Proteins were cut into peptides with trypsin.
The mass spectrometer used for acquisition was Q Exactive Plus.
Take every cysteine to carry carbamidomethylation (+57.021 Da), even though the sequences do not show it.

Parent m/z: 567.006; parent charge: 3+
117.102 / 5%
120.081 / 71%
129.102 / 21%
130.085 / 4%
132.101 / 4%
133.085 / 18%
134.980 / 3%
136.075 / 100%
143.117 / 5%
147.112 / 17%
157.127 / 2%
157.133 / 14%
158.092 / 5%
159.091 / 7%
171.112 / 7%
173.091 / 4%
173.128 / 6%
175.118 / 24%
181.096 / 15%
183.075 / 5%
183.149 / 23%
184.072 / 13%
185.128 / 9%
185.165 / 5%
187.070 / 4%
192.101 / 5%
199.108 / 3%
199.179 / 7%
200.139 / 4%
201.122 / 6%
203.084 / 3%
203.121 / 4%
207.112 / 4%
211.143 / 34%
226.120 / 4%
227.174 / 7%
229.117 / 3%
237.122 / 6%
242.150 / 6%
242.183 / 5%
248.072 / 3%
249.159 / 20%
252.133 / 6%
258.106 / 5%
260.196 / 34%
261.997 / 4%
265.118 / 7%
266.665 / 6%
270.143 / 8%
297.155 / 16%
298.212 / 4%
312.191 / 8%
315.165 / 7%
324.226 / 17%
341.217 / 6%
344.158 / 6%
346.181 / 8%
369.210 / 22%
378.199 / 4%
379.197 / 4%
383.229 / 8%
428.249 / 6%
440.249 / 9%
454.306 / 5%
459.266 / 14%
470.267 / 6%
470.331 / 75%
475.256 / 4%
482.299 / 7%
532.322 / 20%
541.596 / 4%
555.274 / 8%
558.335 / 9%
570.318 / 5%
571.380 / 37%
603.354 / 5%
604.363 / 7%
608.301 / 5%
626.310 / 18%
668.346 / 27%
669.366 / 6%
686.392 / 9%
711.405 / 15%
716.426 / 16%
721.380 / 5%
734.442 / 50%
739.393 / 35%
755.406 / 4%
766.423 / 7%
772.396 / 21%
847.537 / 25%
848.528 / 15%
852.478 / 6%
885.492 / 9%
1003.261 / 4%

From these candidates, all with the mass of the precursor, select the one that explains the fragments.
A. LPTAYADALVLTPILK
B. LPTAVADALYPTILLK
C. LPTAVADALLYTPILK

Answer: C

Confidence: 99%
Ions assigned: 147.112 -> y_1 +K, 260.196 -> y_2 +L, 470.331 -> y_4 +PI, 571.380 -> y_5 +T, 734.442 -> y_6 +Y, 847.537 -> y_7 +L, 211.143 -> b_2 +LP, 312.191 -> b_3 +T, 383.229 -> b_4 +A, 482.299 -> b_5 +V, 739.393 -> b_8 +ADA, 852.478 -> b_9 +L, 129.102 -> y_1-H2O, 130.085 -> y_1-NH3, 716.426 -> y_6-H2O, 721.380 -> b_8-H2O, 183.149 -> a_2, 711.405 -> a_8, 143.117 -> internal AV-CO, 157.133 -> internal AL-CO, 171.112 -> internal AV, 173.091 -> internal TA, 181.096 -> internal PT-H2O, 185.128 -> internal AL, 187.070 -> internal AD, 199.108 -> internal PT, 199.179 -> internal LL-CO, 227.174 -> internal LL, 237.122 -> internal YT-CO, 242.150 -> internal AVA, 252.133 -> internal PTA-H2O, 258.106 -> internal ADA, 265.118 -> internal YT, 270.143 -> internal PTA, 298.212 -> internal ALL, 324.226 -> internal PIL, 369.210 -> internal PTAV, 378.199 -> internal LYT, 440.249 -> internal PTAVA, 475.256 -> internal LYTP, 555.274 -> internal PTAVAD, 136.075 -> imm Y